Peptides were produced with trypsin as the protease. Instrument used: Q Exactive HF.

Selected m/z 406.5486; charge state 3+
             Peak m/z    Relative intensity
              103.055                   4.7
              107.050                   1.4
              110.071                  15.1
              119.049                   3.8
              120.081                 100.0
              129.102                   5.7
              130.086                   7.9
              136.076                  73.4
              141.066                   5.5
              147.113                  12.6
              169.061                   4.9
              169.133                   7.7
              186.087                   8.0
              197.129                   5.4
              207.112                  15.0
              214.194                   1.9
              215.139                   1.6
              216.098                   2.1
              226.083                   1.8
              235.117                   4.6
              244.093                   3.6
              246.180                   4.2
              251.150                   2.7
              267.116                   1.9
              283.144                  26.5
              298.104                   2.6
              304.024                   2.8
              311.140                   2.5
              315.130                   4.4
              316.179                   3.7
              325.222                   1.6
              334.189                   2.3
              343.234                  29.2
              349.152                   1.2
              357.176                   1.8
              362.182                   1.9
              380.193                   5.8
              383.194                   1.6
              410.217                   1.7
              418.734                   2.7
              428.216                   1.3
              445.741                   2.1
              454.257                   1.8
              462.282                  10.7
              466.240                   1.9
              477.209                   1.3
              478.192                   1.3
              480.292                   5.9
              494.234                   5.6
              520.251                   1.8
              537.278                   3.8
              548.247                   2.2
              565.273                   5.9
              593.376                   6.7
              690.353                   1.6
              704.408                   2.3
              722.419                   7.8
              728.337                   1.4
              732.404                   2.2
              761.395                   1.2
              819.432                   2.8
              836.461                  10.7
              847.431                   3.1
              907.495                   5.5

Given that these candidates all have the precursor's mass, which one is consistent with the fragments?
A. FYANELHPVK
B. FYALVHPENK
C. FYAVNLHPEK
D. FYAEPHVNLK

(A)

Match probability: 99%
What each peak is:
m/z 120.081: imm(F)
m/z 136.076: imm(Y)
m/z 343.234: y3
m/z 283.144: a2
m/z 110.071: imm(H)
m/z 147.113: y1
m/z 462.282: y4-H2O
m/z 836.461: y7
m/z 186.087: int(AN)
m/z 130.086: y1-NH3
m/z 722.419: y6
m/z 169.133: int(PV-CO)
m/z 593.376: y5
m/z 480.292: y4
m/z 380.193: int(ELH)
m/z 129.102: y1-H2O
m/z 494.234: int(NELH)
m/z 907.495: y8
m/z 197.129: int(PV)
m/z 235.117: int(HP)
m/z 315.130: int(ANE)
m/z 246.180: y2
m/z 244.093: int(NE)
m/z 819.432: y7-NH3
m/z 251.150: int(LH)
m/z 418.734: y7(2+)
m/z 311.140: b2
m/z 334.189: int(HPV)
m/z 704.408: y6-H2O
m/z 216.098: int(NE-CO)
m/z 445.741: y8-NH3(2+)
m/z 362.182: int(ELH-H2O)
m/z 454.257: y8(2+)
m/z 357.176: int(NEL)
m/z 226.083: int(NE-H2O)
m/z 410.217: y7-NH3(2+)
m/z 325.222: y3-H2O
m/z 428.216: int(ANEL)
m/z 478.192: int(YANE)
m/z 349.152: int(YAN)